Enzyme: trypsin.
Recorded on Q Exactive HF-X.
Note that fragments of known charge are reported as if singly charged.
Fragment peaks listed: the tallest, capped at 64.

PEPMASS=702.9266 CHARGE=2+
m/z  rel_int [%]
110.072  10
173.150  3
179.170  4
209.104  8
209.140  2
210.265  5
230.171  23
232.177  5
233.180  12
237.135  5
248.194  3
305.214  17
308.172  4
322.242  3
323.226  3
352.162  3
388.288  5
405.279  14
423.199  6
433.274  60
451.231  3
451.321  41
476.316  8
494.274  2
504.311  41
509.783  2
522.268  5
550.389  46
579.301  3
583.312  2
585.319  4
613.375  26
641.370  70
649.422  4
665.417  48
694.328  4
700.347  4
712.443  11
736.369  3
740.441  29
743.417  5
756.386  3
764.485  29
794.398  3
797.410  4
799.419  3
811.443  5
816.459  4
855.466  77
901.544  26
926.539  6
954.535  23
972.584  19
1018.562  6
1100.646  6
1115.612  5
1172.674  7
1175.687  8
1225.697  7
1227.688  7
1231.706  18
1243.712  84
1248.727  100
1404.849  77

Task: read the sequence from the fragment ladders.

The 2+ precursor ion, m/z 702.9266, has neutral mass 1403.839 Da.

y ions, from the C-terminus, starting at water plus a proton (19.018):
y1 451.321: +432.303 = K(+304.21)
y2 550.389: +99.068 = V
y3 665.417: +115.028 = D
y4 764.485: +99.068 = V
y5 901.544: +137.059 = H
y6 972.584: +71.040 = A
Remainder from the last y ion to MH+: 432.26 = Q with the terminal +304.21

Start at 1.007 (a proton) and follow the b series from the N-terminus:
b1 433.274: +432.267 = Q with the terminal +304.21
b2 504.311: +71.037 = A
b3 641.370: +137.059 = H
b4 740.441: +99.071 = V
b5 855.466: +115.025 = D
b6 954.535: +99.069 = V
Difference between MH+ less water and the last b ion: 432.30 = K(+304.21)

The matching peptide is [TMTpro]-QAHVDVK[TMTpro]; 1403.838 Da is its calculated mass.

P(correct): 0.99
Fragment ions: immonium H 110.072, internal AH 209.104, internal HV-CO 209.140, internal HV 237.135, whole tag 305.214, internal AHV 308.172, internal HVD 352.162, a1 405.279, internal AHVD 423.199, b1 433.274, internal HVDV 451.231, y1 451.321, a2 476.316, b2 504.311, y2 550.389, a3 613.375, b3 641.370, y3 665.417, a4 712.443, b4 740.441, y4 764.485, b5 855.466, y5 901.544, a6 926.539, b6 954.535, y6 972.584, precursor 1404.849